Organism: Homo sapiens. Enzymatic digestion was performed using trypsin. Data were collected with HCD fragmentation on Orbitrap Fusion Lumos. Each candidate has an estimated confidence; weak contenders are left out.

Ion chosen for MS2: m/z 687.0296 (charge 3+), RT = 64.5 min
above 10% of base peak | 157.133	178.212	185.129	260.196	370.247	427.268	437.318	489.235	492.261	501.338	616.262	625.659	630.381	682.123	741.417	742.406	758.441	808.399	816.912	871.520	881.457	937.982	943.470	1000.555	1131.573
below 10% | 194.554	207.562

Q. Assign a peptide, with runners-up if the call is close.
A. ALK(gg)DEEKMELQEIQLK (firm)

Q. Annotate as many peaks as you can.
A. 157.133: a2, 185.129: b2, 260.196: y2, 370.247: y3-18, 427.268: b3, 501.338: y4, 625.659: y14^3, 630.381: y5, 741.417: y6-17, 758.441: y6, 808.399: y13-17^2, 816.912: y13^2, 871.520: y7, 937.982: y14^2, 1000.555: y8